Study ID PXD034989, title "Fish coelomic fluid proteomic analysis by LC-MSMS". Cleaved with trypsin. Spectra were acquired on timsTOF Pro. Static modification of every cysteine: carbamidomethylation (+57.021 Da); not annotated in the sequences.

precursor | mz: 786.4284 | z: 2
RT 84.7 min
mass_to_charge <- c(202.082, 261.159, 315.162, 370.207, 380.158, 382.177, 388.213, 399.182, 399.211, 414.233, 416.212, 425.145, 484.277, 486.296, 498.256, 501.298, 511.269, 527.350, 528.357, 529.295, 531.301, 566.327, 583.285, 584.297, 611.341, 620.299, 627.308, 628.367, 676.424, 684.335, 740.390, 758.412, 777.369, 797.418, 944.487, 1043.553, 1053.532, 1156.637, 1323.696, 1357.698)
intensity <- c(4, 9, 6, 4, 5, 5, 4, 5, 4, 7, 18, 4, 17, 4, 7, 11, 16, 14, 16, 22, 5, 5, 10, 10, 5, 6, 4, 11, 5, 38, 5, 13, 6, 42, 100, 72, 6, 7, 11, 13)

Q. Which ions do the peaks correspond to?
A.
| m/z | ion |
|---|---|
| 202.082 | internal SN |
| 261.159 | internal FI |
| 315.162 | internal SNL |
| 399.182 | b4-NH3 |
| 399.211 | y6 2+ |
| 414.233 | internal SNLV |
| 416.212 | b4 |
| 425.145 | internal TCY |
| 501.298 | a5 |
| 529.295 | b5 |
| 583.285 | y4 |
| 611.341 | b6-NH3 |
| 628.367 | b6 |
| 684.335 | y5 |
| 758.412 | b7-NH3 |
| 797.418 | y6 |
| 944.487 | y7 |
| 1043.553 | y8 |
| 1156.637 | y9 |
| 1357.698 | y11 |

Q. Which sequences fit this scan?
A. LTSNLVFITCYLK
Confidence: 99%

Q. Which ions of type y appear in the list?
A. y4, y5, y6, y7, y8, y9 and y11.

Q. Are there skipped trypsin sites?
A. None present.

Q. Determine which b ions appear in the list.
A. b4, b5 and b6.